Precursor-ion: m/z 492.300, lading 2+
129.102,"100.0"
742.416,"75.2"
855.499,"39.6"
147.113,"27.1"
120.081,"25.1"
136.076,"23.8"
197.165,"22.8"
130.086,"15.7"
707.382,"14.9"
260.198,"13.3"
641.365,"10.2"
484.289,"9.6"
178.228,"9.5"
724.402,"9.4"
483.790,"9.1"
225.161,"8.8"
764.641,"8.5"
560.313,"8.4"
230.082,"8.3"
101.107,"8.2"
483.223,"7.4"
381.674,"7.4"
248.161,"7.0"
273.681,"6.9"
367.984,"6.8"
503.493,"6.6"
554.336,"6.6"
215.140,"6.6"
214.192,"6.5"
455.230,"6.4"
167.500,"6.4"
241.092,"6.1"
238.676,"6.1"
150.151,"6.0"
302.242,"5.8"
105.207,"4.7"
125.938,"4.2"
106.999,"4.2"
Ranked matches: {"KITSFFLK": "very strong"}
Modified residues: none
Calculated monoisotopic mass: 982.5852 Da
Matched intensity: 72%
Protein: DNA-directed DNA polymerase (PBANKA_1129100, A0A509AL31)
Residues: 1318-1325
Taxon: Plasmodium berghei
Matched peaks: y1-18 129.102 | y6 742.416 | y7 855.499 | y1 147.113 | imm(F) 120.081 | y1-17 130.086 | b6-17 707.382 | y2 260.198 | y5 641.365 | parent-17^2 M+1 484.289 | b6 724.402 | parent-17^2 483.790 | b2-17 225.161 | b5-17 560.313 | a1 101.107 | internal TSFF 483.223 | y4 554.336 | internal IT 215.140 | a2 214.192

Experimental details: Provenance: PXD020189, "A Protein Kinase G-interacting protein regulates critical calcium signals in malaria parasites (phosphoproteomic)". The sample was prepared from Plasmodium berghei ANKA. Sample conditions: strain: ANKA. Proteins were subjected to digestion with trypsin. For these measurements the instrument was Orbitrap Fusion Lumos.